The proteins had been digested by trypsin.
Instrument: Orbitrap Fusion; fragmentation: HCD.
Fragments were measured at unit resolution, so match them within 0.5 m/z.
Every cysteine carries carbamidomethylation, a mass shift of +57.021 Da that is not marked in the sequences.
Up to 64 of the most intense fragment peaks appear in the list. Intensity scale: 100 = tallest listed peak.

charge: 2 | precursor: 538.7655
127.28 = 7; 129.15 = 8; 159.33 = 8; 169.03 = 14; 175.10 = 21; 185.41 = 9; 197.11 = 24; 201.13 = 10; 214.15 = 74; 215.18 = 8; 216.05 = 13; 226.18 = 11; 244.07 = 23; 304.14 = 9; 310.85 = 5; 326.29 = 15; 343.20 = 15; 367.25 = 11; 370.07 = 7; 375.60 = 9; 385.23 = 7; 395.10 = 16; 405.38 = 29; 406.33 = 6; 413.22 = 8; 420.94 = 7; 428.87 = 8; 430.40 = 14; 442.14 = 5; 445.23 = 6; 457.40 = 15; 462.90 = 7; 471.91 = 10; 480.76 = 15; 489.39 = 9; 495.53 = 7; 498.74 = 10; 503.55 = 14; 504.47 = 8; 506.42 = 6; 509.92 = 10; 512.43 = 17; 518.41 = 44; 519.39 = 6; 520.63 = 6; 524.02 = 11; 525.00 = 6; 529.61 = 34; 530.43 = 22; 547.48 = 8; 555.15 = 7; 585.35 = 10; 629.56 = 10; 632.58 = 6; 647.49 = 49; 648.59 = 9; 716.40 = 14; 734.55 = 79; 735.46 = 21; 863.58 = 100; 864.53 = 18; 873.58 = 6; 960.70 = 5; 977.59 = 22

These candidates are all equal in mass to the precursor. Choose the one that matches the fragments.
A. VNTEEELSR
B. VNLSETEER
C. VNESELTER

C, i.e. VNESELTER.

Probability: 0.99
Fragment assignments: 863.58 y7; 734.55 y6; 214.15 b2; 647.49 y5; 518.41 y4; 529.61 parent-H2O 2+; 405.38 y3; 977.59 y8; 735.46 y6 isotope; 864.53 y7 isotope; 326.29 b3-NH3; 343.20 b3; 430.40 b4; 648.59 y5 isotope; 489.39 y8 2+; 413.22 b4-NH3; 406.33 y3 isotope; 519.39 y4 isotope; 960.70 y8-NH3